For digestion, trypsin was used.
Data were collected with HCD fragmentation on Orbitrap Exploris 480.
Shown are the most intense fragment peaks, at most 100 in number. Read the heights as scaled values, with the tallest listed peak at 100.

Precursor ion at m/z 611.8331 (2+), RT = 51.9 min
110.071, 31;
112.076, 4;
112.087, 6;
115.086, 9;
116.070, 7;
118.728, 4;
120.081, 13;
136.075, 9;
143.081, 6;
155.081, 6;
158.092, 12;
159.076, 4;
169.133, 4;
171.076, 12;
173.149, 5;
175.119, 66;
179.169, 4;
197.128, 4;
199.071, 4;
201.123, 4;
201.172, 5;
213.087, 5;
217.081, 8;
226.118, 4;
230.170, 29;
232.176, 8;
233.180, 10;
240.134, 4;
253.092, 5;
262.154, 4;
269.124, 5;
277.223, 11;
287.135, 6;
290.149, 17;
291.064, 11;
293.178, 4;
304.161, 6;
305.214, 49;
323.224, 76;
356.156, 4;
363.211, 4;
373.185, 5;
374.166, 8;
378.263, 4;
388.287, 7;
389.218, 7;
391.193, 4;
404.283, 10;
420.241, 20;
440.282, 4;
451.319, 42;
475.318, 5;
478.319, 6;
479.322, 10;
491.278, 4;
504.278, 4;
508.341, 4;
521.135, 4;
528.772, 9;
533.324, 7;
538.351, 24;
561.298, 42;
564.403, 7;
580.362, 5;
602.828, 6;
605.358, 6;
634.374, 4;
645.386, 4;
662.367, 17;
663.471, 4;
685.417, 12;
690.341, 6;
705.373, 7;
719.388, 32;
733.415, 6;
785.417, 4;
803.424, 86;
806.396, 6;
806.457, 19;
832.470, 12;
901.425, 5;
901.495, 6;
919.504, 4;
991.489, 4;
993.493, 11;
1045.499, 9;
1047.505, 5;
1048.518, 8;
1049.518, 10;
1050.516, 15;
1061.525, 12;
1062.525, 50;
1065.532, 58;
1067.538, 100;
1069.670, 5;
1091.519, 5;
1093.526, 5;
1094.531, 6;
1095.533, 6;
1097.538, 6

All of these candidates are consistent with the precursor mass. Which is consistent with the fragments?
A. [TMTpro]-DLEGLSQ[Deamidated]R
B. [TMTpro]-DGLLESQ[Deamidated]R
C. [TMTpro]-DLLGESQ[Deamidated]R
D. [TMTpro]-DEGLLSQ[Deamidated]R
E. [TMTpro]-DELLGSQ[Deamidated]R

Option A.

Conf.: confident, 99%
Annotation: y1 175.119 | y2 304.161 | y3 391.193 | y4 504.278 | y5 561.298 | y6 690.341 | y7 803.424 | b1 420.241 | b2 533.324 | b3 662.367 | b4 719.388 | b5 832.470 | b6 919.504 | y1-NH3 158.092 | y2-NH3 287.135 | y3-H2O 373.185 | y3-NH3 374.166 | y7-H2O 785.417 | b6-H2O 901.495 | a3 634.374 | parent-H2O^2+ 602.828 | imm. R-NH3 112.087 | cleaved tag 305.214